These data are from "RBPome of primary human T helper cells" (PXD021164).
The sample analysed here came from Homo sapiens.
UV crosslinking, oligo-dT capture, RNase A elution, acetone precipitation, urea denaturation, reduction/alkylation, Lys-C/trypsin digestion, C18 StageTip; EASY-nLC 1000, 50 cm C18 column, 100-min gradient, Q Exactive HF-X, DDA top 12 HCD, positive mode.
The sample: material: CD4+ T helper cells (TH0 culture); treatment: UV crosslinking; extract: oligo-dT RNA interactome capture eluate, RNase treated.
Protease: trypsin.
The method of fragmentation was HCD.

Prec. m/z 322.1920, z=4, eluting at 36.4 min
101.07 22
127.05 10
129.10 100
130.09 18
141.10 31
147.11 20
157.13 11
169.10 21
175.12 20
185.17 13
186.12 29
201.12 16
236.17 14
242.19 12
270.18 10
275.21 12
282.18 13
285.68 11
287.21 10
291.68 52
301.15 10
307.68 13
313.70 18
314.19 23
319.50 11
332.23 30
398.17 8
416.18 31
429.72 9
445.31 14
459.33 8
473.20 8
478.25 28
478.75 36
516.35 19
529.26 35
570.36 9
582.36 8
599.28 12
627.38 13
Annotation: 129.10 y(1)-H2O, 529.26 b(5), 416.18 int(KGDD), 141.10 b(3)-H2O(2+), 332.23 y(2), 314.19 y(5)-NH3(2+), 101.07 Q immonium, 147.11 y(1), 516.35 y(4), 130.09 y(1)-NH3, 445.31 y(3), 627.38 y(5)-NH3, 282.18 b(3)-NH3, 242.19 b(2), 301.15 int(KGD)
First choice: LKGDDLQAIK[Carbamidomethyl]K (prob. 0.70); something else (prob. 0.30)